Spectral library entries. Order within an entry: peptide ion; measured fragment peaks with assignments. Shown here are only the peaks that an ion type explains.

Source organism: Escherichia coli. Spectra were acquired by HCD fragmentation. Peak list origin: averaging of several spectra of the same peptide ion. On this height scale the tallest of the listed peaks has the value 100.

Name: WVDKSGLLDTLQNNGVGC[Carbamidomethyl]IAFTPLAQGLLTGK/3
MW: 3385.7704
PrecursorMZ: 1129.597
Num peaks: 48
120.0810 7 immonium F
129.1026 11 y1-H2O
147.1129 4 y1
159.0919 13 immonium W
183.1495 4 internal PL-CO
204.1344 10 y2
211.1443 4 internal PL
218.0596 8 internal GC[Carbamidomethyl]
229.0927 4 internal NN
242.1501 3 internal LQ
244.1291 9 internal DK
258.1599 13 a2
286.1149 5 internal NNG
286.1547 7 b2
305.1820 16 y3
331.1424 6 internal GC[Carbamidomethyl]I
345.1587 4 internal C[Carbamidomethyl]IA
385.1841 3 internal NNGV
401.1819 4 b3
402.1805 5 internal GC[Carbamidomethyl]IA
410.2396 5 internal PLAQ
418.2654 12 y4
499.3029 9 y10++
531.3495 4 y5
580.3423 6 internal PLAQGL
588.3710 25 y6
616.3113 5 b5
673.3297 4 b6
699.4064 6 y7-NH3
716.4303 12 y7
786.4127 11 b7
787.4694 16 y8
812.4100 4 b15-H2O++
821.4160 7 b15++
979.5917 4 y10-H2O
997.6024 100 y10
1014.5227 12 b9
1098.6523 40 y11
1115.5681 7 b10
1227.7039 4 y12-H2O
1228.6588 11 b11
1245.7189 37 y12
1316.7562 51 y13
1429.8400 11 y14
1470.7598 5 b13
1584.7928 3 b14
1589.8748 5 y15
1646.8934 22 y16
ID confidence: 0.99